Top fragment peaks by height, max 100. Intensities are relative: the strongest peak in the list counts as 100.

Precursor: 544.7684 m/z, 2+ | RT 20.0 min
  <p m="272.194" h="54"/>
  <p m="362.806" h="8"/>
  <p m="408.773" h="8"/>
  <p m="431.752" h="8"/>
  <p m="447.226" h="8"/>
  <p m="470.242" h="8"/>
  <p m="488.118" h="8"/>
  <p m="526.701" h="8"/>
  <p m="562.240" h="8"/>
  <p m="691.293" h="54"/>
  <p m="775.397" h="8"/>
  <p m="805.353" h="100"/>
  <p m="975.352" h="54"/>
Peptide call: LGINEDSANR
Confidence: 90%
Modifications: none
Elemental formula: C43H73N15O18
Calculated mass: 1087.5258 Da
Precursor mass error: -3.3 ppm
Intensity explained: 51%
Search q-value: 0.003
From protein: Histidine kinase/HSP90-like ATPase domain-containing protein (QYE76_029861, A0AAD8QNP0)
Residues: 419-428
Species: Lolium multiflorum
Precursor neutral mass: 1087.522 Da
Order taken from the database: L1-I3, S7-R10
Peak assignments: y4 = 447.23, y5 = 562.24, y6 = 691.29, y7 = 805.35

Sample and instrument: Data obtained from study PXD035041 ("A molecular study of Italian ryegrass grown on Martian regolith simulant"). The sample was prepared from Lolium multiflorum. Experimental condition: material: root. Cleaved with trypsin. Instrument used: TripleTOF 6600.